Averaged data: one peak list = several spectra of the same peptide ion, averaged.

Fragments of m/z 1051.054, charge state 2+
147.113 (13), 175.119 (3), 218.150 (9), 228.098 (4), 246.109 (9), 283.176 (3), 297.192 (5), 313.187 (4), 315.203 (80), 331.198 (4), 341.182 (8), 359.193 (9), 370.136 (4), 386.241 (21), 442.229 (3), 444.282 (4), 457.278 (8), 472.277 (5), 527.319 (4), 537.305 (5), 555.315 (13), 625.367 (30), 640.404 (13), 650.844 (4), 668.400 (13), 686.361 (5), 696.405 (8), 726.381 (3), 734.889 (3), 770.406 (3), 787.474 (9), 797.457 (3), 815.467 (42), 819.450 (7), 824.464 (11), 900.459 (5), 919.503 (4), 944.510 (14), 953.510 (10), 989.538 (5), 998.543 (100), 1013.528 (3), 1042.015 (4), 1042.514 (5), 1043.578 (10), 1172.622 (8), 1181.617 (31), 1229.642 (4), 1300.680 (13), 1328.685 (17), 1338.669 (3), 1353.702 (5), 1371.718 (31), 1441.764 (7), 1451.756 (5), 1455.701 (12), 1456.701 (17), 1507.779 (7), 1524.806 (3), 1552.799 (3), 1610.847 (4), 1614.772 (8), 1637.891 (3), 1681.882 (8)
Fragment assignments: y1 +K 147.11; y2 +A 218.15; y3 +P 315.20; y4 +A 386.24; y5 +A 457.28; y7 +PA 625.37; y8 +A 696.41; y10 +GA 824.46; y11 +E 953.51; y13 +EV 1181.62; y14 +F 1328.69; y15 +I 1441.76; b3 +TGS 246.11; b4 +L 359.19; b5 +I 472.28; y3-H2O 297.19; y18-H2O^2 919.50; b3-H2O 228.10; b4-H2O 341.18; a4 331.20; a5 444.28
Best hit: TGSLIM[Carbamidomethyl]IFEVEGAAPAAAPAK (0.99)
Modifications: carbamidomethylation on M6 | Explained intensity: 41% | Cleavages seen: 15 of 20 | Taxon: Escherichia coli

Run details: The sample was sourced from Escherichia coli. Fragmentation was done with HCD.